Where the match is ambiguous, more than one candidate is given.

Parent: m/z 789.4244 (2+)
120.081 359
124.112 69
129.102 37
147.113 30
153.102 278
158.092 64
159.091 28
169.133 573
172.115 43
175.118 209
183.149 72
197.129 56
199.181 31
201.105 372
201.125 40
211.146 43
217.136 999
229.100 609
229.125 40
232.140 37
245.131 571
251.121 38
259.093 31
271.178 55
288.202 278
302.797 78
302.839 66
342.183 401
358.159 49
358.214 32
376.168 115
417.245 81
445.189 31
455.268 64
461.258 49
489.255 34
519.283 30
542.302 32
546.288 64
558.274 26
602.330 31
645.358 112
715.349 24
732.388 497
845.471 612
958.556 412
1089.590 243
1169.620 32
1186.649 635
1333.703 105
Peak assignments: 120.081 -> F immonium | 158.092 -> y1-NH3+ | 175.118 -> y1+ | 201.105 -> PM-CO internal | 201.125 -> IS internal | 217.136 -> a2+ | 229.100 -> PM internal | 245.131 -> b2+ | 259.093 -> EE internal | 271.178 -> y2-NH3+ | 288.202 -> y2+ | 342.183 -> PMI internal | 358.159 -> VEE internal | 358.214 -> MII internal | 376.168 -> MFP internal | 417.245 -> y3+ | 445.189 -> SVEE internal | 455.268 -> PMII internal | 461.258 -> a4+ | 489.255 -> b4+ | 542.302 -> PMIIS internal | 546.288 -> y4+ | 645.358 -> y5+ | 732.388 -> y6+ | 845.471 -> y7+ | 958.556 -> y8+ | 1089.590 -> y9+ | 1169.620 -> y10-NH3+ | 1186.649 -> y10+ | 1333.703 -> y11+
Assignment: IMFPMIISVEEIR, very high
Calculated monoisotopic mass: 1576.8357 Da
Matched intensity: 82%
Bond coverage: 11 of 12
Protein's organism: Proteus mirabilis
Measured neutral mass: 1576.834 Da

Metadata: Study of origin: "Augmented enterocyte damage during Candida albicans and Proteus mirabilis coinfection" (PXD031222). The study's record names Candida albicans and Proteus mirabilis HI4320. Sample details: strain: HI4320; medium: KBM cell culture medium; treatment: none (unconditioned medium); time: 5 h. For digestion, trypsin was used. MS instrument: Q Exactive HF.